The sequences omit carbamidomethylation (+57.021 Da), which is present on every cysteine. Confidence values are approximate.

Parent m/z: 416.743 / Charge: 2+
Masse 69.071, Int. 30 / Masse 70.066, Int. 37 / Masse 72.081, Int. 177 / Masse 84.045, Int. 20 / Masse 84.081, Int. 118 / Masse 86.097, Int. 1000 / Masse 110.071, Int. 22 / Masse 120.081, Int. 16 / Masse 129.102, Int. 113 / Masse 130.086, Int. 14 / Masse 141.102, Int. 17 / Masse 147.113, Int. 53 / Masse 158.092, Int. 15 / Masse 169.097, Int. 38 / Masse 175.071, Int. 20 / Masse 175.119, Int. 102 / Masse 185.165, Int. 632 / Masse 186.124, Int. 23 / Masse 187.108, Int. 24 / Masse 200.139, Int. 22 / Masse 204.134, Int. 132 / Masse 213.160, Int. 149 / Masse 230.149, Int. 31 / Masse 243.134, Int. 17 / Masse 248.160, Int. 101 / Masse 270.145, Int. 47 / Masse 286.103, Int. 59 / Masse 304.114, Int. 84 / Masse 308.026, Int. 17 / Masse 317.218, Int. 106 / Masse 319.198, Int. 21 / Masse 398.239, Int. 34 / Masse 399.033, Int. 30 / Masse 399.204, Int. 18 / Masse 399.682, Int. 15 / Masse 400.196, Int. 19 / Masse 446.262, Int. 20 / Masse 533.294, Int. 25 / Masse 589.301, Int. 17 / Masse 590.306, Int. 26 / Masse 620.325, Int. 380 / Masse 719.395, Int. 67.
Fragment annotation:
72.081: imm. V
84.045: imm. E-H2O
84.081: imm. K-NH3
86.097: imm. L/I
129.102: y1-H2O+
130.086: y1-NH3+
147.113: y1+
175.071: SS internal
185.165: a2+
186.124: y2-H2O+
187.108: y2-NH3+
204.134: y2+
213.160: b2+
243.134: EL internal
286.103: SSE-H2O internal
304.114: SSE internal
317.218: y3+
446.262: y4+
533.294: y5+
620.325: y6+
719.395: y7+
Peptide matches:
1. IVSSELGK (confidence 0.99)
Molecular formula: C36H65N9O13 | Theoretical neutral mass: 831.4702 Da | Intensity explained: 83% | Bonds covered: 7 of 7 | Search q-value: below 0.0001 | Order taken from the database: none

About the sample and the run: The sample was prepared from Pseudomonas aeruginosa PAO1. Digest: trypsin. What were the spectra measured on? Q Exactive.